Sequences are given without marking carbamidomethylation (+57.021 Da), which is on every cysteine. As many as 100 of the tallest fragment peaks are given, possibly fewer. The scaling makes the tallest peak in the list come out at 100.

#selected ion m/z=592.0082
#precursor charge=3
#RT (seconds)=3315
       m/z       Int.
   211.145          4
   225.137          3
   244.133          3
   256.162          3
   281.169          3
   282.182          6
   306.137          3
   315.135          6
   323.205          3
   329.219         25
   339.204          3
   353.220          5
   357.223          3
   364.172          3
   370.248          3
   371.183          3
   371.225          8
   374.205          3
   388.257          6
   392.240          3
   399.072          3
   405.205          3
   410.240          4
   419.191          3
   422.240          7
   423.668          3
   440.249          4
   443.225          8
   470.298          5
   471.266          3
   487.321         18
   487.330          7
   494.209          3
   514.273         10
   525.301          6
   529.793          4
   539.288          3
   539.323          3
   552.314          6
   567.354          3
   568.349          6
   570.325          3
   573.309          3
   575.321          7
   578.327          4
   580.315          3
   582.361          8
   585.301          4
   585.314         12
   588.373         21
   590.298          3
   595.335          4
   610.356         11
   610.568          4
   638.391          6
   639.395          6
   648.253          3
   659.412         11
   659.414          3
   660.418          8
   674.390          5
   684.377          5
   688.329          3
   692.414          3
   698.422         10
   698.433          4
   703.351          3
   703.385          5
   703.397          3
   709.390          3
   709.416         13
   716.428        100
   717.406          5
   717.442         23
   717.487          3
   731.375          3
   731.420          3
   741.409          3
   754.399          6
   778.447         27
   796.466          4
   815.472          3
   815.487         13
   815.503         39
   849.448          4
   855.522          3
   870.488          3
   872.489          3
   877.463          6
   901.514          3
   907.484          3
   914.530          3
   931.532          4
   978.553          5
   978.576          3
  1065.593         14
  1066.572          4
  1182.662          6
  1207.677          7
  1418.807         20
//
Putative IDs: {"SVGIPLAASYVGATVQLK": "confident"}
Elemental formula: C81H136N20O24
Monoisotopic mass: 1773.0036 Da
Precursor error: -0.5 ppm
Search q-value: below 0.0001
Source protein: T9SS C-terminal target domain-containing protein (D1632_17425, A0A3M7L956)
Measured neutral mass: 1773.003 Da
Annotation: y7 716.428, y8 815.503, b9-H2O 778.447, y5 588.373, y4 487.321, y10 1065.593, b8 709.416, y6 659.412, y7-H2O 698.422, y6 isotope 660.418, y3-NH3 371.225, y12 1207.677, b7 638.391, y3 388.257, int PLA 282.182, y9 978.553, y4-NH3 470.298, int PLAA 353.220, int IP 211.145, y12-H2O++ 595.335, int PLAAS 440.249, b9 796.466, b6 567.354, y3-H2O 370.248, b3 244.133, b4-H2O 339.204

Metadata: The biological source of the sample is Chryseobacterium nematophagum. Recorded for this sample: material: culture supernatant (secreted proteins); genotype: wild type; time: overnight culture; extract: TCA precipitation. Protease: trypsin. The spectra were recorded on timsTOF HT.